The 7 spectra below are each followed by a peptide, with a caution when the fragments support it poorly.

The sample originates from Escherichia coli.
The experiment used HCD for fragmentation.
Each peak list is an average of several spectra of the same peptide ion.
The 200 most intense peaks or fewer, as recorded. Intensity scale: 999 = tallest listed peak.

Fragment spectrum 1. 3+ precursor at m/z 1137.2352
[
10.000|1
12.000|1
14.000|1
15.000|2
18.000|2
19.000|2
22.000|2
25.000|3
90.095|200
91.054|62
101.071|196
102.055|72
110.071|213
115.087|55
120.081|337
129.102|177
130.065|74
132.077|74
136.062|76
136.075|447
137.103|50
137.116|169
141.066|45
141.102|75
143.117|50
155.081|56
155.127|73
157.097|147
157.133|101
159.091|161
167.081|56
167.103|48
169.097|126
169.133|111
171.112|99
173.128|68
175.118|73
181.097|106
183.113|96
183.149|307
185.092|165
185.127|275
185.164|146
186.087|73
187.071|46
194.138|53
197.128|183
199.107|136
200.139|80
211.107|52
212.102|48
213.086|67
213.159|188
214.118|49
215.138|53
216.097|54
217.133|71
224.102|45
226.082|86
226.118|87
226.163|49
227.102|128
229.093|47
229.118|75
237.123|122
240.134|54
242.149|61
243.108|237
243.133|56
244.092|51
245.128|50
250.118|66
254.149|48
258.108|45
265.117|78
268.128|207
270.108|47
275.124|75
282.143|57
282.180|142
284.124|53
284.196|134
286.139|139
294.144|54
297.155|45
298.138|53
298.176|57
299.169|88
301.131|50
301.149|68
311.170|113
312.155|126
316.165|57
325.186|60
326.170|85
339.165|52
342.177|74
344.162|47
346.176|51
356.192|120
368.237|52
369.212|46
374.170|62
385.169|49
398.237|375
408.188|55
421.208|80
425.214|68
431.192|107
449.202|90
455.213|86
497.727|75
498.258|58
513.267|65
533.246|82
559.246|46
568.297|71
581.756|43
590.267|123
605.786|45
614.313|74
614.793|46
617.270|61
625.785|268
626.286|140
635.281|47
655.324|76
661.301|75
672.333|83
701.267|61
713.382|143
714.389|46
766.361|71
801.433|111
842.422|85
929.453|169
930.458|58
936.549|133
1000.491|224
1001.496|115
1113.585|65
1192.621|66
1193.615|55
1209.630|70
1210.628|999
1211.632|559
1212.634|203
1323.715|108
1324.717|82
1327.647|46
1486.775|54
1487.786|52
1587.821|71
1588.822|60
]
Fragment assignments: 185.092 -> b(2) +SP; 286.139 -> b(3) +T; 449.202 -> b(4) +Y; 635.281 -> b(5) +W; 216.097 -> y(1)-NH3; 167.081 -> b(2)-H2O; 268.128 -> b(3)-H2O; 431.192 -> b(4)-H2O; 617.270 -> b(5)-H2O; 929.453 -> b(16)-H2O^2; 157.097 -> a(2); 421.208 -> a(4); 101.071 -> imm(Q); 102.055 -> imm(E); 136.075 -> imm(Y); 159.091 -> imm(W)
Sequences that fit:
* SPTYWNNAK(+58.01)TVINQVTYLPIASEVTDVNR(+58.01): 60%

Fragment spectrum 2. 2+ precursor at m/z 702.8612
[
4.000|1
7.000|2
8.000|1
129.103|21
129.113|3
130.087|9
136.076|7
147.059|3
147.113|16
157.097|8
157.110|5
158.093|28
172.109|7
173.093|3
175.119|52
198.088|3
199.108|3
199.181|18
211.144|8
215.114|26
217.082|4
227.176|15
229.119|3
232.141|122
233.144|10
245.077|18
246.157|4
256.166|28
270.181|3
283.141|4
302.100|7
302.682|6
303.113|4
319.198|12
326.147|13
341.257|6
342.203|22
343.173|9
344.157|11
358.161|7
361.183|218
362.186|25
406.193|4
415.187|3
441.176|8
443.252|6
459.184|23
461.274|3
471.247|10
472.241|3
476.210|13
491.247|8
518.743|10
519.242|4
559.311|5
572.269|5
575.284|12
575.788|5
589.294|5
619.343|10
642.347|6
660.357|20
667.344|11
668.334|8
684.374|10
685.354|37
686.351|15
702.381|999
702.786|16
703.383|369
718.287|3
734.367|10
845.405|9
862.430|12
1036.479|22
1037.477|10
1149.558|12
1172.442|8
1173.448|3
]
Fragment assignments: 147.113 -> y(1) +K; 319.198 -> y(3) +TA; 491.247 -> y(5) +GD; 619.343 -> y(6) +K; 734.367 -> y(7) +D; 862.430 -> y(8) +Q; 1036.479 -> y(9) +M(+43.01); 518.743 -> y(9)^2; 1149.558 -> y(10) +I; 575.284 -> y(10)^2; 157.097 -> b(2) +VG; 256.166 -> b(3) +V; 130.087 -> y(1)-NH3; 845.405 -> y(8)-NH3; 129.103 -> a(2); 519.242 -> y(9)^2 M+1; 575.788 -> y(10)^2 M+1; 1037.477 -> y(9) M+1
Sequences that fit:
* VGVIM(+43.01)QDKGDTAK: 99%
Taxon: Escherichia coli

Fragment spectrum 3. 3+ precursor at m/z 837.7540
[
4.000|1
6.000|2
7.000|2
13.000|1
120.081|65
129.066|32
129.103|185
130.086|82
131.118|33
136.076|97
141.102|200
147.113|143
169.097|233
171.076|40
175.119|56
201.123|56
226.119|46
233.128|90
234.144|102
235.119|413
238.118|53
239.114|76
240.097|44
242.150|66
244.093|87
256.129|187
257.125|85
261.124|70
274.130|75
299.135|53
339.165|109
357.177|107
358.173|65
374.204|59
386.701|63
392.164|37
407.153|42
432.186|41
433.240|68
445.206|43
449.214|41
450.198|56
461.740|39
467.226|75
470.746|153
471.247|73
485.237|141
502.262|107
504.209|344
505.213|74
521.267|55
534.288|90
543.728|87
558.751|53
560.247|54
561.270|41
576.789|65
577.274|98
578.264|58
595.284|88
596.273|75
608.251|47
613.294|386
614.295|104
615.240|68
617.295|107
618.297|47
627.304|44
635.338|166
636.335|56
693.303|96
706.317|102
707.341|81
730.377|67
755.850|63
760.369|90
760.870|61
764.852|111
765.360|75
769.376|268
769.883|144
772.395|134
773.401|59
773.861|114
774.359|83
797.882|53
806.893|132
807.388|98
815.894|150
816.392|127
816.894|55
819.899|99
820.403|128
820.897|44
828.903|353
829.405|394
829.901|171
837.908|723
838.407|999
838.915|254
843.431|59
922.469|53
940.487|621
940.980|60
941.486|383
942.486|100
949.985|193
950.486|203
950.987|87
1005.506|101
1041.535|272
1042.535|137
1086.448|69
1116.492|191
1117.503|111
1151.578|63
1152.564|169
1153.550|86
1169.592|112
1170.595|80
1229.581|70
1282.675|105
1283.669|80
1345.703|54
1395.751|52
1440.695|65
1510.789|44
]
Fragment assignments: 147.113 -> y(1) +K; 234.144 -> y(2) +S; 433.240 -> y(4) +AQ; 534.288 -> y(5) +T; 635.338 -> y(6) +T; 772.395 -> y(7) +H; 386.701 -> y(7)^2; 843.431 -> y(8) +A; 940.487 -> y(9) +P; 470.746 -> y(9)^2; 1041.535 -> y(10) +T; 521.267 -> y(10)^2; 1169.592 -> y(11) +Q; 1282.675 -> y(12) +L; 1395.751 -> y(13) +L; 1510.789 -> y(14) +D; 949.985 -> y(17)^2 +PYQ; 169.097 -> b(2) +PA; 256.129 -> b(3) +S; 357.177 -> b(4) +T; 485.237 -> b(5) +Q; 613.294 -> b(6) +Q; 1116.492 -> b(10); 1229.581 -> b(11) +L; 129.103 -> y(1)-H2O; 130.086 -> y(1)-NH3; 922.469 -> y(9)-H2O; 461.740 -> y(9)-H2O^2; 1151.578 -> y(11)-H2O; 1152.564 -> y(11)-NH3; 576.789 -> y(11)-NH3^2; 1005.506 -> y(18)-NH3^2; 238.118 -> b(3)-H2O; 339.165 -> b(4)-H2O; 467.226 -> b(5)-H2O; 595.284 -> b(6)-H2O; 596.273 -> b(6)-NH3; 141.102 -> a(2); 226.119 -> QP internal; 233.128 -> PY-CO internal; 239.114 -> HT internal; 242.150 -> LQ internal; 244.093 -> QD internal; 257.125 -> QQ internal; 261.124 -> PY internal; 358.173 -> TQQ internal; 407.153 -> YQD internal; 445.206 -> STQQ internal; 504.209 -> PYQD internal; 617.295 -> PYQDL internal; 730.377 -> PYQDLL internal; 136.076 -> imm(Y); 471.247 -> y(9)^2 M+1; 505.213 -> PYQD internal M+1; 614.295 -> b(6) M+1; 618.297 -> PYQDL internal M+1; 636.335 -> y(6) M+1; 773.401 -> y(7) M+1; 941.486 -> y(9) M+1; 942.486 -> y(9) M+2; 950.486 -> y(17)^2 M+1; 950.987 -> y(17)^2 M+2; 1042.535 -> y(10) M+1; 1117.503 -> b(10) M+1; 1153.550 -> y(11)-NH3 M+1; 1170.595 -> y(11) M+1; 1283.669 -> y(12) M+1
Sequences that fit:
* PASTQQPYQDLLQTPAHTTAQSK: 99%

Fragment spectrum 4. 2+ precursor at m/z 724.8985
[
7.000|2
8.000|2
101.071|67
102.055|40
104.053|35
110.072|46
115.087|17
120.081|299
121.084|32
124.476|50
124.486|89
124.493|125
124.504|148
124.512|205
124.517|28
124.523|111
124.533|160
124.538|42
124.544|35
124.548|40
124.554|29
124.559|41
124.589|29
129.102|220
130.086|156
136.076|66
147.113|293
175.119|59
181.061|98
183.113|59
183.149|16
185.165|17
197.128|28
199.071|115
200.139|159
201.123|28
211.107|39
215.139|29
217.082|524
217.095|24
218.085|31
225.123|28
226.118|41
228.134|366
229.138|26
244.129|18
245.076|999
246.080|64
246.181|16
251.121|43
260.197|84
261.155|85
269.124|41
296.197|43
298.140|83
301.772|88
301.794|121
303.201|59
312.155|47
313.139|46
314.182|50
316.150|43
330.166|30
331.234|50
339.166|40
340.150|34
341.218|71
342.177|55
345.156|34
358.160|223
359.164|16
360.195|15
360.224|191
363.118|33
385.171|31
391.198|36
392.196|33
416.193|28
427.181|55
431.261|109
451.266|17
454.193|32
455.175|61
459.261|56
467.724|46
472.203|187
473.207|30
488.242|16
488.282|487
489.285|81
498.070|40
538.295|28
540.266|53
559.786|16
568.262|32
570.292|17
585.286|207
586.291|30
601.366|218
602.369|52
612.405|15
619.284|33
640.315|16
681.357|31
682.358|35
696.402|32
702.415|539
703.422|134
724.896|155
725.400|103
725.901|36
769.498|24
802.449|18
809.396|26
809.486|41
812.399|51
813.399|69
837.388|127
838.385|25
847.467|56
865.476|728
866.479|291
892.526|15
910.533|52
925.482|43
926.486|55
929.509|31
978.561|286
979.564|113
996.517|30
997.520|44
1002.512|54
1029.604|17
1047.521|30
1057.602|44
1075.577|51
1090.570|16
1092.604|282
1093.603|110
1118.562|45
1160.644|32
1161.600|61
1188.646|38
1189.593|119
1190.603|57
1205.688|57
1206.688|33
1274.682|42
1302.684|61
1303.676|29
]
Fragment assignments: 147.113 -> y(1) +K; 260.197 -> y(2) +I; 331.234 -> y(3) +A; 612.405 -> y(6) +PLA; 619.284 -> b(5); 837.388 -> b(7) +FA; 467.724 -> b(8)^2 +P; 1047.521 -> b(9) +L; 1118.562 -> b(10) +A; 559.786 -> b(10)^2; 1189.593 -> b(11) +A; 1302.684 -> b(12) +I; 129.102 -> y(1)-H2O; 130.086 -> y(1)-NH3; 809.396 -> a(7); 1090.570 -> a(10); 1161.600 -> a(11); 1274.682 -> a(12); 724.896 -> p^2; 102.055 -> imm(E); 120.081 -> imm(F); 121.084 -> imm(F) M+1; 725.400 -> p^2 M+1; 725.901 -> p^2 M+2; 838.385 -> b(7) M+1; 1190.603 -> b(11) M+1; 1303.676 -> b(12) M+1
Sequences that fit:
* AFREDFAPLAAIK: 90%
Taxon: Escherichia coli

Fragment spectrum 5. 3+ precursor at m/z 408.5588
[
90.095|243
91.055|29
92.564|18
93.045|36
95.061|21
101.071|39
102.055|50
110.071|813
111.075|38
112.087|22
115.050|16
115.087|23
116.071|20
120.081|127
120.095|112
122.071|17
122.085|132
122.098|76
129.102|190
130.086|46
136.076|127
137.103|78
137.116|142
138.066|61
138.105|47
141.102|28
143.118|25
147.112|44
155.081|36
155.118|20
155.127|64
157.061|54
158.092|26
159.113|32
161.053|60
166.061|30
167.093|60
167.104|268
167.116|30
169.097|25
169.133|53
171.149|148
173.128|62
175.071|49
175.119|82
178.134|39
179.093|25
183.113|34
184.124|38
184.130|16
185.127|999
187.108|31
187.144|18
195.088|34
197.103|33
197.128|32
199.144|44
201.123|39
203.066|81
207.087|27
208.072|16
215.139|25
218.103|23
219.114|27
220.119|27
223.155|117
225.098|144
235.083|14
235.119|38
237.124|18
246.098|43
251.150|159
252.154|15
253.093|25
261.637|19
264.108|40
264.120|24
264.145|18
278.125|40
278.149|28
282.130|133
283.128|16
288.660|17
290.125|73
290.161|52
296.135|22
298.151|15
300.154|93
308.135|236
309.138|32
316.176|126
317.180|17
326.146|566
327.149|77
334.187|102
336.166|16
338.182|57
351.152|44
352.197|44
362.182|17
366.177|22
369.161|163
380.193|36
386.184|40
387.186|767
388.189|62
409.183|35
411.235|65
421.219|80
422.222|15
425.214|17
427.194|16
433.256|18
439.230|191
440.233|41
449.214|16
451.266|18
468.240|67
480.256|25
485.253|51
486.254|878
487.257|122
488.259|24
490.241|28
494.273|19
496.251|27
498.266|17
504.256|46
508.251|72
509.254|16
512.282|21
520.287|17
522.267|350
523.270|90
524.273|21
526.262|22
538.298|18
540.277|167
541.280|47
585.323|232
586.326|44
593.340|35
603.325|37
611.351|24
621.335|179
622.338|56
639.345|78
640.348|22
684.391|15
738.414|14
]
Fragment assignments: 185.127 -> y(1) +R(+10.01); 300.154 -> y(2) +D; 387.186 -> y(3) +S; 486.254 -> y(4) +V; 585.323 -> y(5) +V; 684.391 -> y(6) +V; 326.146 -> b(3) +TSH; 439.230 -> b(4) +I; 220.119 -> b(4)^2; 540.277 -> b(5) +T; 639.345 -> b(6) +V; 738.414 -> b(7) +V; 167.116 -> y(1)-H2O; 283.128 -> y(2)-NH3; 468.240 -> y(4)-H2O; 235.119 -> y(4)-NH3^2; 334.187 -> y(6)-NH3^2; 308.135 -> b(3)-H2O; 421.219 -> b(4)-H2O; 522.267 -> b(5)-H2O; 261.637 -> b(5)-H2O^2; 621.335 -> b(6)-H2O; 298.151 -> a(3); 411.235 -> a(4); 512.282 -> a(5); 611.351 -> a(6); 159.113 -> VS-CO internal; 169.097 -> VS-H2O internal; 171.149 -> VV-CO internal; 173.128 -> TV-CO internal; 175.071 -> SD-CO internal; 183.113 -> TV-H2O internal; 187.108 -> VS internal; 187.144 -> IT-CO internal; 197.103 -> SH-CO internal; 197.128 -> IT-H2O internal; 199.144 -> VV internal; 201.123 -> TV internal; 203.066 -> SD internal; 207.087 -> SH-H2O internal; 215.139 -> IT internal; 223.155 -> HI-CO internal; 225.098 -> SH internal; 251.150 -> HI internal; 338.182 -> SHI internal; 352.197 -> HIT internal; 451.266 -> HITV internal; 110.071 -> imm(H); 111.075 -> imm(H) M+1; 252.154 -> HI internal M+1; 309.138 -> b(3)-H2O M+1; 327.149 -> b(3) M+1; 388.189 -> y(3) M+1; 422.222 -> b(4)-H2O M+1; 440.233 -> b(4) M+1; 487.257 -> y(4) M+1; 488.259 -> y(4) M+2; 523.270 -> b(5)-H2O M+1; 524.273 -> b(5)-H2O M+2; 541.280 -> b(5) M+1; 586.326 -> y(5) M+1; 622.338 -> b(6)-H2O M+1; 640.348 -> b(6) M+1
Sequences that fit:
* TSHITVVVSDR(+10.01): 99%
Taxon: Escherichia coli

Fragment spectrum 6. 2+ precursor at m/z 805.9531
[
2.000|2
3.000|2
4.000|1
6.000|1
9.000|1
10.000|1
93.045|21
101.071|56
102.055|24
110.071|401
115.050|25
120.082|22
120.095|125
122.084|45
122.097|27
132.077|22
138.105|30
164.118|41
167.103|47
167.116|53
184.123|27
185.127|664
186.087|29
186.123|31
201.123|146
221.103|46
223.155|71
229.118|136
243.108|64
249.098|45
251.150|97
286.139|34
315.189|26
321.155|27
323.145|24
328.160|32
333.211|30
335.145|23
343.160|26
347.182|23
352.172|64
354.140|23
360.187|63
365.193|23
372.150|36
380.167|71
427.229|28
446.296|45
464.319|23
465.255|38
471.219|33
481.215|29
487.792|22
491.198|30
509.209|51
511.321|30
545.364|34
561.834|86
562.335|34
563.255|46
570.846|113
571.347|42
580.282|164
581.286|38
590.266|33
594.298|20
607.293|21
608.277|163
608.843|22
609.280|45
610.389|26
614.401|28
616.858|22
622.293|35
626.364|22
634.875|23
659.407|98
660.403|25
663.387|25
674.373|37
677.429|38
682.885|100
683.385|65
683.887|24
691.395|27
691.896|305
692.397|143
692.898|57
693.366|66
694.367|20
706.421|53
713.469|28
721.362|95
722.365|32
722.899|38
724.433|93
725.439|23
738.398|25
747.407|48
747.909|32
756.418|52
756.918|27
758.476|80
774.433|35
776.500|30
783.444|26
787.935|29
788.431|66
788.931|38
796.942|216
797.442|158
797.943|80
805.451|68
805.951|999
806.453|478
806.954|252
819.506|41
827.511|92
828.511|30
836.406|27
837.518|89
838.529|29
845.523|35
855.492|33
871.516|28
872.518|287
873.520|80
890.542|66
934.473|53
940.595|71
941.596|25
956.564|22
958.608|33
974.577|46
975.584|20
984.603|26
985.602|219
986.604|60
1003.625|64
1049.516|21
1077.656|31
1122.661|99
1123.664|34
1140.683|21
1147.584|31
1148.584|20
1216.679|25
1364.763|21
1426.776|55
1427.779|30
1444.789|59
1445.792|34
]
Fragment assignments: 185.127 -> y(1) +R(+10.01); 511.321 -> y(4) +NVL; 610.389 -> y(5) +V; 724.433 -> y(6) +N; 837.518 -> y(7) +L; 974.577 -> y(8) +H; 487.792 -> y(8)^2; 1216.679 -> y(11) +GGQ; 608.843 -> y(11)^2; 1444.789 -> y(13) +VE; 722.899 -> y(13)^2; 1426.776 -> b(13); 167.116 -> y(1)-H2O; 796.942 -> p-H2O^2; 805.951 -> p^2; 243.108 -> GGQ internal; 286.139 -> VEG internal; 323.145 -> GQH internal; 328.160 -> NVN internal; 343.160 -> VEGG internal; 365.193 -> HLN internal; 372.150 -> EGGQ internal; 380.167 -> GGQH internal; 427.229 -> NVNV internal; 101.071 -> imm(Q); 102.055 -> imm(E); 110.071 -> imm(H); 725.439 -> y(6) M+1; 797.442 -> p-H2O^2 M+1; 797.943 -> p-H2O^2 M+2; 806.453 -> p^2 M+1; 806.954 -> p^2 M+2; 838.529 -> y(7) M+1; 975.584 -> y(8) M+1; 1427.779 -> b(13) M+1; 1445.792 -> y(13) M+1
Sequences that fit:
* R(+10.01)VEGGQHLNVNVLR(+10.01): 99%
Taxon: Escherichia coli

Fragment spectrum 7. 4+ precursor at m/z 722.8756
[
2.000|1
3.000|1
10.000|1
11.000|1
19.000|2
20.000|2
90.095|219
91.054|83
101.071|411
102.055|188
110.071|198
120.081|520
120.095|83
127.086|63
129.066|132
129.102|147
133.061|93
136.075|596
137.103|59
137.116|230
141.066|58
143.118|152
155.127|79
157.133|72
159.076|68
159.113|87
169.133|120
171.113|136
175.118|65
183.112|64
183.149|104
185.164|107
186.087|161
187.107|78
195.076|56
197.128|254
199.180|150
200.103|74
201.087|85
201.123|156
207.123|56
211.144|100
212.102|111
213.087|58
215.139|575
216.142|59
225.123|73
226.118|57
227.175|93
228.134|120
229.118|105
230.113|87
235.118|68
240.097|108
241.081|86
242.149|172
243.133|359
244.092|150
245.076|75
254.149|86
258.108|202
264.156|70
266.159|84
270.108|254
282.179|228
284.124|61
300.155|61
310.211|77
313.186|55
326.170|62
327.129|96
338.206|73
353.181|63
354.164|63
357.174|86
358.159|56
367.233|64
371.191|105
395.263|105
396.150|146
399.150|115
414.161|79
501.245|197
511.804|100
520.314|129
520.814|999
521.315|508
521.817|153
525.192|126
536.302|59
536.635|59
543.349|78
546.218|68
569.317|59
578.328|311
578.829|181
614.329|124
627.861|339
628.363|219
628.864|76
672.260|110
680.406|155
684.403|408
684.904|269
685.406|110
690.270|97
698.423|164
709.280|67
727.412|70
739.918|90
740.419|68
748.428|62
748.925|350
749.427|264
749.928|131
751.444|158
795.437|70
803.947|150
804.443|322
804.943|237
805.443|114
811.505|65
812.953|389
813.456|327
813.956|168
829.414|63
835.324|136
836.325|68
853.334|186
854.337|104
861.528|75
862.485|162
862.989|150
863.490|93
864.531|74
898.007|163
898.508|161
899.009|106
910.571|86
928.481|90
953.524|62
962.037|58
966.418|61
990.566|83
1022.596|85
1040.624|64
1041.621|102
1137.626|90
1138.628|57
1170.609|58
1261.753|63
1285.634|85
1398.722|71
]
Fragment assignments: 282.179 -> y(2) +PR(+10.01); 395.263 -> y(3) +I; 1040.624 -> y(9); 520.814 -> y(9)^2; 578.328 -> y(10)^2 +D; 627.861 -> y(11)^2 +V; 684.403 -> y(12)^2 +L; 748.925 -> y(13)^2 +E; 812.953 -> y(14)^2 +Q; 862.485 -> y(15)^2 +V; 898.007 -> y(16)^2 +A; 962.037 -> y(17)^2 +Q; 414.161 -> b(5); 690.270 -> b(7) +EF; 853.334 -> b(8) +Y; 966.418 -> b(9) +L; 511.804 -> y(9)-H2O^2; 1137.626 -> y(10)-H2O; 569.317 -> y(10)-H2O^2; 739.918 -> y(13)-H2O^2; 803.947 -> y(14)-H2O^2; 804.443 -> y(14)-NH3^2; 953.524 -> y(17)-NH3^2; 396.150 -> b(5)-H2O; 525.192 -> b(6)-H2O; 672.260 -> b(7)-H2O; 835.324 -> b(8)-H2O; 141.066 -> SA-H2O internal; 143.118 -> AV-CO internal; 159.076 -> SA internal; 171.113 -> AV internal; 183.149 -> IP-CO internal; 200.103 -> QA internal; 211.144 -> IP internal; 212.102 -> GPG internal; 215.139 -> EL-CO internal; 225.123 -> EL-H2O internal; 228.134 -> VQ internal; 230.113 -> QE-CO internal; 240.097 -> QE-H2O internal; 242.149 -> LQ internal; 243.133 -> EL internal; 245.076 -> DE internal; 258.108 -> QE internal; 270.108 -> PGD internal; 313.186 -> LQA internal; 327.129 -> GPGD internal; 353.181 -> QEL-H2O internal; 357.174 -> VQE internal; 371.191 -> QEL internal; 399.150 -> PGDE internal; 546.218 -> PGDEF internal; 709.280 -> PGDEFY internal; 101.071 -> imm(Q); 102.055 -> imm(E); 110.071 -> imm(H); 120.081 -> imm(F); 136.075 -> imm(Y); 216.142 -> EL-CO internal M+1; 521.315 -> y(9)^2 M+1; 521.817 -> y(9)^2 M+2; 578.829 -> y(10)^2 M+1; 628.363 -> y(11)^2 M+1; 628.864 -> y(11)^2 M+2; 684.904 -> y(12)^2 M+1; 685.406 -> y(12)^2 M+2; 740.419 -> y(13)-H2O^2 M+1; 749.427 -> y(13)^2 M+1; 749.928 -> y(13)^2 M+2; 804.943 -> y(14)-NH3^2 M+1; 805.443 -> y(14)-NH3^2 M+2; 813.456 -> y(14)^2 M+1; 813.956 -> y(14)^2 M+2; 836.325 -> b(8)-H2O M+1; 854.337 -> b(8) M+1; 862.989 -> y(15)^2 M+1; 863.490 -> y(15)^2 M+2; 898.508 -> y(16)^2 M+1; 899.009 -> y(16)^2 M+2; 1138.628 -> y(10)-H2O M+1
Sequences that fit:
* SGPGDEFYLQAVQELVDSALAHR(+10.01)IPR(+10.01): 99%
Taxon: Escherichia coli